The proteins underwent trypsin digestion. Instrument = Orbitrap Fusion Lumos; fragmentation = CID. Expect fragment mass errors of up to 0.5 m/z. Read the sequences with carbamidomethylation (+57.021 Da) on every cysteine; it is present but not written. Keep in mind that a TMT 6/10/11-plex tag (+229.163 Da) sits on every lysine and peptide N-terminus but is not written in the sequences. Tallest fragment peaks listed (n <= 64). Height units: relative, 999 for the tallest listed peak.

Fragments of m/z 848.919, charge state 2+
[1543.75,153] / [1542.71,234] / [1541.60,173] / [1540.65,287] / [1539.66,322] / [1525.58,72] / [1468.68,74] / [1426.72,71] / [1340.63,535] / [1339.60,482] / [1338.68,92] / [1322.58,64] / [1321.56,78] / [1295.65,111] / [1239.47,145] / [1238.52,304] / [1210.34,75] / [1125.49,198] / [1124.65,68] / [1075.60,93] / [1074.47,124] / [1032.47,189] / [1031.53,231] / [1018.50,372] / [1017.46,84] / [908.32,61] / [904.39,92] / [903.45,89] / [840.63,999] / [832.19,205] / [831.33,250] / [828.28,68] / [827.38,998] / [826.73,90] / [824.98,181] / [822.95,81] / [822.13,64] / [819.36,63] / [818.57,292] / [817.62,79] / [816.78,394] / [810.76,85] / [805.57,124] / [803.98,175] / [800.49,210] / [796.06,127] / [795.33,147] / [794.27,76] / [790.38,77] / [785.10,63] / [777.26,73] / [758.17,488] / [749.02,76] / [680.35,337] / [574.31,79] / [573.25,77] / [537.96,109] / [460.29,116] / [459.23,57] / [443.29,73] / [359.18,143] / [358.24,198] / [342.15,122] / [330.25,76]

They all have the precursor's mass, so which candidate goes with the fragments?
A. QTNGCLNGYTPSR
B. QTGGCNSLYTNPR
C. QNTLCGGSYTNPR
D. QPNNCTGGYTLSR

A, which is QTNGCLNGYTPSR. Per candidate, the matched b and y ions number 15 for A, 7 for B, 7 for C and 3 for D.

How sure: 99%
Matched peaks:
- y4, 460.29
- y6, 680.35
- y7, 794.27
- y10, 1124.65
- y11, 1238.52
- y12, 1339.60
- b1, 358.24
- b2, 459.23
- b3, 573.25
- b5, 790.38
- b6, 903.45
- b7, 1017.46
- b8, 1074.47
- b10, 1338.68
- y3-NH3, 342.15
- y4-NH3, 443.29
- y7-NH3, 777.26
- a1, 330.25
- b8 isotope, 1075.60
- y11 isotope, 1239.47